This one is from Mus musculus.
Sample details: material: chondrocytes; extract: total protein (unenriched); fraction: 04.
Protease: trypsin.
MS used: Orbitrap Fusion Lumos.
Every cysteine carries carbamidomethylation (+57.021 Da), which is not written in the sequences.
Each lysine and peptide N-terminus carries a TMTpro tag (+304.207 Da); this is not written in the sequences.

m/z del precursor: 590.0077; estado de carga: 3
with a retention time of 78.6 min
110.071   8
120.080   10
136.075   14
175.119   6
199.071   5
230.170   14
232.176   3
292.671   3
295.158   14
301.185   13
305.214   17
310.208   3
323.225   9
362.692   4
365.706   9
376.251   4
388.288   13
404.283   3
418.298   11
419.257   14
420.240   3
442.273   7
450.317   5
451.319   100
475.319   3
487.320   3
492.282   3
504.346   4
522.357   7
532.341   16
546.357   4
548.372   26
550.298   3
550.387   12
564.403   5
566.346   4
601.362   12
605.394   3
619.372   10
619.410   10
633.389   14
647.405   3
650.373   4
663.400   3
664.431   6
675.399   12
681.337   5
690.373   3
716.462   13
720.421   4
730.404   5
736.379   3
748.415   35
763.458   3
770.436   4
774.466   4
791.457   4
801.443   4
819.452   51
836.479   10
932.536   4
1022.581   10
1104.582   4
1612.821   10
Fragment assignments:
451.32 → y1 +K
550.39 → y2 +V
664.43 → y3 +N
836.48 → y5 +GD
419.26 → b1 +N
532.34 → b2 +L
619.37 → b3 +S
748.42 → b4 +E
819.45 → b5 +A
932.54 → b6 +L
1104.58 → b8 +GD
647.41 → y3-NH3
601.36 → b3-H2O
730.40 → b4-H2O
801.44 → b5-H2O
504.35 → a2
720.42 → a4
791.46 → a5
305.21 → intact tag
Peptide matches:
1. NLSEALGDNVK 99%
Elemental formula: C64[13C]14H132N16[15N]4O25; Theoretical neutral mass: 1767.0024 Da; Precursor mass error: -0.6 ppm; Share of listed intensity explained: 49%; Bonds covered: 9 of 10; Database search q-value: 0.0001; Protein: Transcriptional adapter 1 (Tada1, Q99LM9); Protein's organism: Mus musculus; Precursor neutral mass: 1767.001 Da